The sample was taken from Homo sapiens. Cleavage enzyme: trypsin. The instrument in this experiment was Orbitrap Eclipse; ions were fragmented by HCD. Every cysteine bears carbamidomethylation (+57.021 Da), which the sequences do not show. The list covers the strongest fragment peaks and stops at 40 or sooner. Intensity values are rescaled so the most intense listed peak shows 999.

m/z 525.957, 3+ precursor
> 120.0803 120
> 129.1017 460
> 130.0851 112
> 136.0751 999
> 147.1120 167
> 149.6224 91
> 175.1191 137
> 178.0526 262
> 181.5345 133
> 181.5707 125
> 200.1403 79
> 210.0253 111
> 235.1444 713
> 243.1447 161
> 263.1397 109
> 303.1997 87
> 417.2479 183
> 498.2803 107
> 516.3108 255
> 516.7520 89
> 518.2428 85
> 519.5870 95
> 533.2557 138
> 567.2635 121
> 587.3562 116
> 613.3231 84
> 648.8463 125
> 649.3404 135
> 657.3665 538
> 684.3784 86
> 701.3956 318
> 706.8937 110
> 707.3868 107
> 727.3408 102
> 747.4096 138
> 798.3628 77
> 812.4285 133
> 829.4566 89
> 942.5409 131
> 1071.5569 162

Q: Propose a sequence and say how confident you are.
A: {"YVNKEIQNAVNGVK": "99%"}

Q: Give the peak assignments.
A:
- y1-H2O, 129.1017
- y1-NH3, 130.0851
- immonium Y, 136.0751
- y1, 147.1120
- a2, 235.1444
- int. NK, 243.1447
- b2, 263.1397
- y3, 303.1997
- y4, 417.2479
- y5, 516.3108
- y6, 587.3562
- y12-NH3++, 648.8463
- y12++, 657.3665
- y7-NH3, 684.3784
- y7, 701.3956
- y13++, 706.8937
- b6, 747.4096
- y8-NH3, 812.4285
- y8, 829.4566
- y9, 942.5409

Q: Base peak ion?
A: m/z 136.0751 = immonium Y; the immonium ion of tyrosine.